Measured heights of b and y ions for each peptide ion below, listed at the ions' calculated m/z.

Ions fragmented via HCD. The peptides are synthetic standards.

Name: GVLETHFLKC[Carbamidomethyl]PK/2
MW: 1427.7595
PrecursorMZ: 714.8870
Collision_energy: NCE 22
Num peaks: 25
147.113 10 y1
157.097 9 b2
244.166 76 y2
270.181 17 b3
399.224 15 b4
404.196 67 y3
465.255 6 y7++
500.271 11 b5
515.779 42 y8++
532.291 30 y4
580.300 33 y9++
593.308 12 b10++
636.842 100 y10++
637.330 85 b6
641.834 12 b11++
645.375 27 y5
686.376 14 y11++
784.399 23 b7
792.444 37 y6
897.483 39 b8
929.503 32 y7
1025.578 35 b9
1030.550 40 y8
1159.593 19 y9
1185.609 28 b10

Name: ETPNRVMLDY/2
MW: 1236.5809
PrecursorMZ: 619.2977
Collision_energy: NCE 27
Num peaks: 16
182.081 44 y1
231.098 18 b2
297.108 58 y2
410.192 7 y3
471.247 2 b8++
504.253 87 y8++
528.761 3 b9++
541.233 4 y4
554.776 3 y9++
697.363 7 b6
796.402 3 y6
828.403 23 b7
910.445 6 y7
941.487 29 b8
1007.498 100 y8
1056.514 23 b9

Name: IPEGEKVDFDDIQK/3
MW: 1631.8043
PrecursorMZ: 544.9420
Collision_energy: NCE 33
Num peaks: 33
147.113 54 y1
211.144 15 b2
275.171 32 y2
340.187 4 b3
377.211 1 b7++
383.193 3 y6++
388.255 32 y3
434.724 1 b8++
490.240 2 y8++
503.282 24 y4
508.258 15 b9++
526.251 4 b5
554.288 14 y9++
565.772 2 b10++
618.309 21 y5
618.809 2 y10++
623.285 16 b11++
647.320 52 y11++
654.346 4 b6
679.827 1 b12++
711.841 61 y12++
743.857 1 b13++
753.414 1 b7
760.367 100 y13++
765.378 31 y6
868.441 1 b8
880.405 43 y7
979.473 21 y8
1107.568 6 y9
1236.611 1 y10
1245.563 12 b11
1293.632 5 y11
1422.675 1 y12

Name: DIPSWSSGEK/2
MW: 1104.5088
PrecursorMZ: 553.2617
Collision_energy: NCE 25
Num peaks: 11
147.113 1 y1
229.118 6 b2
326.171 1 b3
333.177 1 y3
420.209 1 y4
439.206 100 y8++
495.748 1 y9++
507.241 1 y5
693.320 3 y6
780.352 4 y7
877.405 29 y8

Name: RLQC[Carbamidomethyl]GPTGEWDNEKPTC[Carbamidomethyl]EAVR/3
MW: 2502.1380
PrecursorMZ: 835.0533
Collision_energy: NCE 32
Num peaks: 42
175.119 7 y1
270.192 3 b2
274.187 1 y2
345.224 4 y3
398.251 6 b3
407.205 1 b7++
416.703 8 y7++
435.716 1 b8++
474.267 2 y4
480.750 8 y8++
500.237 2 b9++
558.282 5 b4
593.277 2 b10++
602.293 5 y10++
615.303 8 b5
634.298 3 y5
650.791 2 b11++
659.806 3 y11++
707.812 2 b12++
712.356 1 b6
735.345 7 y6
752.846 4 y12++
772.333 3 b13++
813.404 9 b7
817.367 2 y13++
832.398 100 y7
836.381 2 b14++
845.878 1 y14++
870.425 7 b8
884.907 1 b15++
960.493 11 y8
999.468 23 b9
1079.968 1 b18++
1089.536 4 y9
1185.547 5 b10
1203.579 5 y10
1300.574 13 b11
1318.606 4 y11
1414.617 4 b12
1504.685 1 y12
1543.659 7 b13
1671.754 1 b14

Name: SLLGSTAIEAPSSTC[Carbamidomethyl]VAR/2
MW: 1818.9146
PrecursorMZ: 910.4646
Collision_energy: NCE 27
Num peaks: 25
175.119 3 y1
201.123 11 b2
246.156 3 y2
314.207 4 b3
345.224 2 y3
371.229 13 b4
458.261 3 b5
505.255 4 y4
606.303 2 y5
630.346 13 b7
693.335 3 y6
743.430 8 b8
780.367 4 y7
810.406 3 y16++
872.472 6 b9
877.420 100 y8
943.509 4 b10
948.457 50 y9
1077.499 71 y10
1190.583 42 y11
1261.620 26 y12
1362.668 13 y13
1449.700 13 y14
1506.722 9 y15
1619.806 1 y16

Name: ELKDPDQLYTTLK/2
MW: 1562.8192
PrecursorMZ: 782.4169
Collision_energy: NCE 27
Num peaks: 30
147.113 8 y1
243.134 5 b2
260.197 7 y2
361.245 8 y3
371.229 7 b3
462.292 13 y4
470.243 1 b8++
486.256 42 b4
539.793 5 y9++
551.774 1 b9++
583.309 1 b5
597.306 2 y10++
602.298 1 b10++
625.356 11 y5
661.354 68 y11++
698.336 4 b6
709.364 1 b12++
717.896 19 y12++
738.440 7 y6
826.394 1 b7
866.498 11 y7
939.478 2 b8
981.525 4 y8
1078.578 100 y9
1102.542 2 b9
1193.605 52 y10
1203.589 2 b10
1304.637 2 b11
1321.700 8 y11
1417.721 2 b12

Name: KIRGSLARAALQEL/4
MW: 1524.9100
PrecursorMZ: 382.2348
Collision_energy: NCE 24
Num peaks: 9
132.102 30 y1
261.145 2 y2
342.217 11 b10+++
379.912 46 b11+++
422.598 29 b12+++
465.612 3 b13+++
512.822 24 b10++
569.364 100 b11++
633.394 73 b12++

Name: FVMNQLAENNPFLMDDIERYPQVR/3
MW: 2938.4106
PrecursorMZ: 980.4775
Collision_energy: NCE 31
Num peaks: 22
175.119 9 y1
247.144 29 b2
378.185 5 b3
492.228 9 b4
499.299 5 y4
588.312 10 y9++
620.286 10 b5
645.826 4 y10++
711.346 4 y11++
733.370 5 b6
767.888 6 y12++
889.948 29 y14++
946.970 13 y15++
1003.991 32 y16++
1060.590 11 y8
1068.513 41 y17++
1104.031 100 y18++
1160.573 50 y19++
1175.617 7 y9
1224.602 16 y20++
1281.624 19 y21++
1347.144 21 y22++

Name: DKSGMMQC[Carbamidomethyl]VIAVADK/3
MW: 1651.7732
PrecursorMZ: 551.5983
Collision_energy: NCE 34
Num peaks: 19
147.113 52 y1
244.129 18 b2
262.140 34 y2
333.177 57 y3
389.665 6 b7++
432.245 43 y4
438.236 4 y8++
469.680 6 b8++
503.282 76 y5
519.214 40 b9++
519.223 40 b5
616.366 100 y6
650.264 28 b6
715.435 32 y7
778.322 25 b7
875.466 37 y8
938.353 12 b8
1037.421 4 b9
1150.505 4 b10

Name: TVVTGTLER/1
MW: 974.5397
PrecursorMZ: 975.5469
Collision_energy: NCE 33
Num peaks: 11
175.119 100 y1
201.123 34 b2
300.192 15 b3
304.162 6 y2
417.246 7 y3
518.293 7 y4
559.309 12 b6
575.315 15 y5
676.362 6 y6
775.431 6 y7
874.499 6 y8

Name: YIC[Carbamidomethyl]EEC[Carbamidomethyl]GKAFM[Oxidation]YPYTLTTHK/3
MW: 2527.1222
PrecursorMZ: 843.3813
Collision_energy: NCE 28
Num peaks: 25
147.113 5 y1
277.155 41 b2
284.172 13 y2
385.219 8 y3
437.185 26 b3
480.761 26 y8++
486.267 10 y4
562.293 7 y9++
566.228 7 b4
599.351 6 y5
695.271 7 b5
700.399 17 y6
703.283 8 b11++
837.421 19 y14++
863.462 13 y7
917.437 24 y15++
960.515 90 y8
981.958 21 y16++
1046.479 37 y17++
1111.455 7 b9
1123.578 15 y9
1126.495 100 y18++
1270.614 9 y10
1417.682 6 y11
1488.719 7 y12